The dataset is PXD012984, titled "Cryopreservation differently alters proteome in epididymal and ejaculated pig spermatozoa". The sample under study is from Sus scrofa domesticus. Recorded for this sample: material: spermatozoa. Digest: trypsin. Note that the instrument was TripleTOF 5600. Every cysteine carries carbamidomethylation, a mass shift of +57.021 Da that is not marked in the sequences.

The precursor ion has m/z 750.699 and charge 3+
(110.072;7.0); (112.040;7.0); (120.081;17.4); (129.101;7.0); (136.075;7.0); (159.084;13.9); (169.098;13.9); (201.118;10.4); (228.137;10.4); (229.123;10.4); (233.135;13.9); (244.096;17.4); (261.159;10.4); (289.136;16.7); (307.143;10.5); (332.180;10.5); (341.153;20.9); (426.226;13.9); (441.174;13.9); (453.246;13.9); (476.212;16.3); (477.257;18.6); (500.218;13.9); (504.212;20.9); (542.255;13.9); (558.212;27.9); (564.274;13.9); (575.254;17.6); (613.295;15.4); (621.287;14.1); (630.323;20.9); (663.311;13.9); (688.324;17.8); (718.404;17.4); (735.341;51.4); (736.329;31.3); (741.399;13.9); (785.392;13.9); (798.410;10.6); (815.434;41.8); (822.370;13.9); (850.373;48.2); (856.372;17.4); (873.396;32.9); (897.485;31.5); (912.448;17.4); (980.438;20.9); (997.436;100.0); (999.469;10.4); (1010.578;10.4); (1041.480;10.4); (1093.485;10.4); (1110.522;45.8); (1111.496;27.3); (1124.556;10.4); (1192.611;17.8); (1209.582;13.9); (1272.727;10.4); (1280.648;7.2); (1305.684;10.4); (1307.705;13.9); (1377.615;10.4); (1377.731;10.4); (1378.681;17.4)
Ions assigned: {"y2 +CK": 307.14, "y4 +GL": 477.26, "y5 +S": 564.27, "y7 +NG": 735.34, "y8 +D": 850.37, "y9 +F": 997.44, "y10 +I": 1110.52, "y11 +V": 1209.58, "y12 +A": 1280.65, "b2 +[+42.0106]-SN": 244.10, "b4 +PY": 504.21, "b5 +A": 575.25, "b6 +L": 688.32, "b8 +NA": 873.40, "b10 +PA": 1041.48, "y1-18": 129.10, "y10-17": 1093.49, "b5-17": 558.21, "b8-17": 856.37, "a4": 476.21, "internal AP": 169.10, "internal IF": 261.16, "internal PYALNA": 630.32, "imm F": 120.08, "imm Y": 136.08}
First choice: [+42.0106]-SNPYALNAPAVIFDNGSGLCK (prob. 99%)
Modified residues: acetylation on the N-terminus | Elemental formula: C99H152N26O32S | Share of listed intensity explained: 49% | Backbone bonds with an ion: 14 of 20 | Observed mass: 2249.075 Da